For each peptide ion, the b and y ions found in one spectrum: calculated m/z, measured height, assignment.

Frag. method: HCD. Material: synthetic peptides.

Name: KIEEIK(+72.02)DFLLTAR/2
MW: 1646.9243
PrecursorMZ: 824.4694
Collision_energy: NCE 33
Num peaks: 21
175.119 39 y1
242.186 13 b2
246.156 8 y2
347.204 14 y3
371.229 9 b3
460.288 14 y4
500.271 12 b4
573.372 10 y5
613.356 12 b5
720.440 45 y6
813.472 4 b6
835.467 49 y7
928.499 12 b7
1035.583 84 y8
1075.567 6 b8
1148.667 47 y9
1277.710 48 y10
1301.735 4 b10
1402.783 14 b11
1406.753 100 y11
1519.837 32 y12

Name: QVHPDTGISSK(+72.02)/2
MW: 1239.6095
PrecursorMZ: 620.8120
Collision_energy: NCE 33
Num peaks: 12
110.071 59 imm(H)
228.134 5 b2
306.166 7 y2
365.193 39 b3
393.198 21 y3
507.249 31 y9++
563.304 5 y5
664.351 25 y6
779.378 13 y7
848.426 4 b8
876.431 100 y8
1013.490 22 y9

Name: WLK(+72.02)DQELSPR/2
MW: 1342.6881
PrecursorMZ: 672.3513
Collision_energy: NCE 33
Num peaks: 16
175.119 9 y1
272.172 52 y2
300.171 8 b2
301.169 1 y5++
359.204 20 y3
472.288 16 y4
500.287 10 b3
522.770 4 y8++
579.312 2 y9++
601.330 13 y5
615.314 2 b4
729.389 34 y6
844.416 62 y7
872.415 1 b6
1044.532 100 y8
1157.616 32 y9